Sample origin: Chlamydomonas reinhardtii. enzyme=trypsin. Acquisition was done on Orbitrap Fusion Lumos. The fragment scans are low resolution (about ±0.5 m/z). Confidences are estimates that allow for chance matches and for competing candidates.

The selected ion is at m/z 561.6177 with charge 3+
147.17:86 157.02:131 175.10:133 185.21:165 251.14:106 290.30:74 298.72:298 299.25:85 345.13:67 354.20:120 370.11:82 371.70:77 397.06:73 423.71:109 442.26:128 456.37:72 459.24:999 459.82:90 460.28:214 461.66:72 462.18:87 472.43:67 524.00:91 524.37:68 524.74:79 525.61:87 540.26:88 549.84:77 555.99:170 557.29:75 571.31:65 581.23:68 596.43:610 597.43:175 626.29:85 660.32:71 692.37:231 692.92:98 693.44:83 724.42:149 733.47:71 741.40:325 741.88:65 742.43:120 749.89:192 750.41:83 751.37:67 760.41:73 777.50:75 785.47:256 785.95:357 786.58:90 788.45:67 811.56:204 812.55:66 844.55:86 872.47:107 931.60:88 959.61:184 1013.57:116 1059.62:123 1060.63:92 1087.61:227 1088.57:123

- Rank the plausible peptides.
    LADDRVAMSQHGLNR | 99%

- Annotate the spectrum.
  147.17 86 ?
157.02 131 ?
175.10 133 y1+
185.21 165 b2+
251.14 106 ?
290.30 74 ?
298.72 298 y5++
299.25 85 ?
345.13 67 ?
354.20 120 ?
370.11 82 ?
371.70 77 ?
397.06 73 ?
423.71 109 y11+++
442.26 128 ?
456.37 72 ?
459.24 999 y4+
459.82 90 ?
460.28 214 ?
461.66 72 ?
462.18 87 y12+++
472.43 67 ?
524.00 91 y14+++
524.37 68 ?
524.74 79 ?
525.61 87 ?
540.26 88 ?
549.84 77 ?
555.99 170 parent-H2O+++
557.29 75 ?
571.31 65 b5+
581.23 68 ?
596.43 610 y5+
597.43 175 y5+ isotope
626.29 85 ?
660.32 71 ?
692.37 231 y12++
692.92 98 ?
693.44 83 ?
724.42 149 y6+
733.47 71 ?
741.40 325 b7+
741.88 65 ?
742.43 120 ?
749.89 192 y13++
750.41 83 ?
751.37 67 ?
760.41 73 ?
777.50 75 ?
785.47 256 y14++
785.95 357 ?
786.58 90 ?
788.45 67 ?
811.56 204 y7+
812.55 66 y7+ isotope
844.55 86 ?
872.47 107 b8+
931.60 88 ?
959.61 184 b9+
1013.57 116 y9+
1059.62 123 ?
1060.63 92 ?
1087.61 227 b10+
1088.57 123 b10+ isotope

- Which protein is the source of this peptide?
  Large ribosomal subunit protein uL6 alpha-beta domain-containing protein (CHLRE_09g415950v5, A8J503), residues 80 to 94.